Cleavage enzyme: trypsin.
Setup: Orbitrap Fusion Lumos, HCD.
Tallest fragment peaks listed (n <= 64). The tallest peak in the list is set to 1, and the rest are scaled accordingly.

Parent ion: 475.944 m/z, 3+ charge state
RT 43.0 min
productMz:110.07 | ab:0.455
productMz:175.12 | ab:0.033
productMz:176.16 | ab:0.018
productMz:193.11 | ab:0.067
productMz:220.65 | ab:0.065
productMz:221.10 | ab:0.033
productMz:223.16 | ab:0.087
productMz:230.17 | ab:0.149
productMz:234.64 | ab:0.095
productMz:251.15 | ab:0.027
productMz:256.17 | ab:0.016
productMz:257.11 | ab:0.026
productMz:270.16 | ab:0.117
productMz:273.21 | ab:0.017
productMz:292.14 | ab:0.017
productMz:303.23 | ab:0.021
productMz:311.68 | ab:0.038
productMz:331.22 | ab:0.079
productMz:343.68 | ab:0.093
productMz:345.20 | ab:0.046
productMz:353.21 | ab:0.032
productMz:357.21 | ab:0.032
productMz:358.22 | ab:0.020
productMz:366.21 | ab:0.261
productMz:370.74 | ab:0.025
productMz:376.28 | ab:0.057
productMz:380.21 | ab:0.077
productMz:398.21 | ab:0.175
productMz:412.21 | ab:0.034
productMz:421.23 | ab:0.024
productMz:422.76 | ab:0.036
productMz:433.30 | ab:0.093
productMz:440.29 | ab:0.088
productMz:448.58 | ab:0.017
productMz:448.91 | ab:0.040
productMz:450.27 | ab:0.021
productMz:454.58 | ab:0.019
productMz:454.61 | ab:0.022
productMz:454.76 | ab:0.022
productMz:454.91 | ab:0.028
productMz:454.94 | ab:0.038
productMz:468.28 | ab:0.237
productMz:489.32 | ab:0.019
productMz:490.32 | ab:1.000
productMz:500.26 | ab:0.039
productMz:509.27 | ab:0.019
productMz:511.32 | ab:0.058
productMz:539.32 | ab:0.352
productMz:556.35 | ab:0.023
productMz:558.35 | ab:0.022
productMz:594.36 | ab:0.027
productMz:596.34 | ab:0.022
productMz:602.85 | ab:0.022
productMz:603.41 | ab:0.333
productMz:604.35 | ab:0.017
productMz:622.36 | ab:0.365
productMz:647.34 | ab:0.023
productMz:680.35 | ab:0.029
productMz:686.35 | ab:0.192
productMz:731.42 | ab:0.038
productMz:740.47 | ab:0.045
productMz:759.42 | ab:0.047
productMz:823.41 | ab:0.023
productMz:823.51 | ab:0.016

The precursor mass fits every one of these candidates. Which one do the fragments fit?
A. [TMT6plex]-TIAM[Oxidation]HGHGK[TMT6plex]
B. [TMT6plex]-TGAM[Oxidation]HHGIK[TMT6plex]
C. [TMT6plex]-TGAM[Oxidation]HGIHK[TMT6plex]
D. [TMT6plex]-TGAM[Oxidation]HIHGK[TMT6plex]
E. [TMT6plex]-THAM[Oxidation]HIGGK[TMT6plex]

E. Per candidate, the matched b and y ions number 3 for A, 2 for B, 2 for C, 3 for D and 15 for E.

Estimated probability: 99%
Annotated peaks: imm. H (110.07); int. HI-CO (223.16); tag ion (230.17); b(2)^2 (234.64); int. HI (251.15); b(3)^2 (270.16); a(1) (303.23); b(1) (331.22); b(4)^2 (343.68); y(5)^2 (370.74); y(1) (376.28); b(5)^2 (412.21); y(2) (433.30); a(2) (440.29); b(2)-H2O (450.27); parent-CH4SO^3 (454.61); b(2) (468.28); y(3) (490.32); a(3) (511.32); b(3) (539.32); y(4) (603.41); b(4)-CH4SO (622.36); b(4) (686.35); y(5) (740.47); b(5)-CH4SO (759.42); b(5) (823.41); y(6)-CH4SO (823.51)